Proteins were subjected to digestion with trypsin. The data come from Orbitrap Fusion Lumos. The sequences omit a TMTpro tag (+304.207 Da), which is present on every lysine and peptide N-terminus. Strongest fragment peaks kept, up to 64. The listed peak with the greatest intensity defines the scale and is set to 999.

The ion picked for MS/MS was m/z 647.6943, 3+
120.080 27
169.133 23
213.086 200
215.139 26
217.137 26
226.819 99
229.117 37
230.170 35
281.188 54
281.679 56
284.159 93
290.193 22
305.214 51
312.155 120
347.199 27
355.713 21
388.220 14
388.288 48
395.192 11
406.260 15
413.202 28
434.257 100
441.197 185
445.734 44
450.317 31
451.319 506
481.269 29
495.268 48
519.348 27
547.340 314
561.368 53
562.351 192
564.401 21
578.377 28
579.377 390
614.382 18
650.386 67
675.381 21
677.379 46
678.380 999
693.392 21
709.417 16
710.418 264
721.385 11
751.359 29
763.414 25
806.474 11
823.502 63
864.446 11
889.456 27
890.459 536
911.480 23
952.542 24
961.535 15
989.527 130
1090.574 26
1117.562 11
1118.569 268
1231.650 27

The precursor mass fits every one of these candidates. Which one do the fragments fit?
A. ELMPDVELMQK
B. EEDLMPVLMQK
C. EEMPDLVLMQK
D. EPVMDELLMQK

ELMPDVELMQK, choice A. Matches among the b and y ions: 14 for A, 9 for B, 9 for C and 9 for D.

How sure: 0.99
Matched peaks: [(678.380, "b3"), (890.459, "b5"), (451.319, "y1"), (579.377, "y2"), (547.340, "b2"), (1118.569, "b7"), (710.418, "y3"), (213.086, "int PD"), (562.351, "y2-NH3"), (441.197, "int PDVE"), (989.527, "b6"), (312.155, "int PDV"), (434.257, "b1"), (650.386, "a3"), (823.502, "y4"), (281.679, "y2-NH3++"), (561.368, "y2-H2O"), (305.214, "cleaved tag"), (229.117, "int VE"), (1231.650, "b8"), (347.199, "y3-NH3++"), (519.348, "a2"), (1090.574, "a7"), (952.542, "y5"), (290.193, "y2++"), (693.392, "y3-NH3"), (355.713, "y3++"), (961.535, "a6"), (406.260, "a1"), (806.474, "y4-NH3")]